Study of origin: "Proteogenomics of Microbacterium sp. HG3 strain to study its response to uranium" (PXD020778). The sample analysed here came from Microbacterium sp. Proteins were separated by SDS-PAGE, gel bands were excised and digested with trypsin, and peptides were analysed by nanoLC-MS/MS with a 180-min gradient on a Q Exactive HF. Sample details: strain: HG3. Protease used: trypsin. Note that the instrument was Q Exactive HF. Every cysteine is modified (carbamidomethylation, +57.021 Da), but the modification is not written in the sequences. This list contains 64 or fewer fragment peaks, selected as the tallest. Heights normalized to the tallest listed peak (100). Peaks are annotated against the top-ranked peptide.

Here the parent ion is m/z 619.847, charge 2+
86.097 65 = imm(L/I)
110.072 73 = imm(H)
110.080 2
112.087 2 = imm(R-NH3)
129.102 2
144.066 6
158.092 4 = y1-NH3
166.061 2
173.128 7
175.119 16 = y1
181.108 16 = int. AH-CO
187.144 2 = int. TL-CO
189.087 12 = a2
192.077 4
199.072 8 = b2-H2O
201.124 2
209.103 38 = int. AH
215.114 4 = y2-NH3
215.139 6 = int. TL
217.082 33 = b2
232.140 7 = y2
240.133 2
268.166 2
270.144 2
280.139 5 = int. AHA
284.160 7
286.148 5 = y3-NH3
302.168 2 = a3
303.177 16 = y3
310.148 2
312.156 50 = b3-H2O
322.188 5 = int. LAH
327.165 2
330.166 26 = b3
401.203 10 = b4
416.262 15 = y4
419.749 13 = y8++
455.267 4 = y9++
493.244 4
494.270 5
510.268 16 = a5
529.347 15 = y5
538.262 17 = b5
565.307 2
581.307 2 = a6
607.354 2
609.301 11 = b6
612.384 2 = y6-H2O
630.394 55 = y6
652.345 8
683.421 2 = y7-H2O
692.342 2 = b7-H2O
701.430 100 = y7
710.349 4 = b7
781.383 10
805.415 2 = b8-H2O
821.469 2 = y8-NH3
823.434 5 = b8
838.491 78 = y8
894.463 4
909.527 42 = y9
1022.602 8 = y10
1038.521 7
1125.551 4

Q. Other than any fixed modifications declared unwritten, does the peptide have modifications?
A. None to report.

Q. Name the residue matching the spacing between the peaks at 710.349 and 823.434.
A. Difference 113.085, in line with leucine or isoleucine (L/I) (residue mass 113.084).

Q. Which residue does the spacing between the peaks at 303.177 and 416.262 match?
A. The match is leucine or isoleucine (L/I): gap 113.085, residue mass 113.084.

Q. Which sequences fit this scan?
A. DTLAHATLIAGR
Probability correct: 0.99
Other contenders: none in contention

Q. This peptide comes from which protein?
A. Histidine ammonia-lyase (hutH, A0AAJ6ANP9, Microbacterium maritypicum), residues 300 to 311.

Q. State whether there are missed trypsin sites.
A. No missed cleavages.

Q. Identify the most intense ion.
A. The ion y7 gives the peak at m/z 701.430; it corresponds to the last 7 residues (ATLIAGR), charge 1+.

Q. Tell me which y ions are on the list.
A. y1, y2, y3, y4, y5, y6, y7, y8, y9 and y10.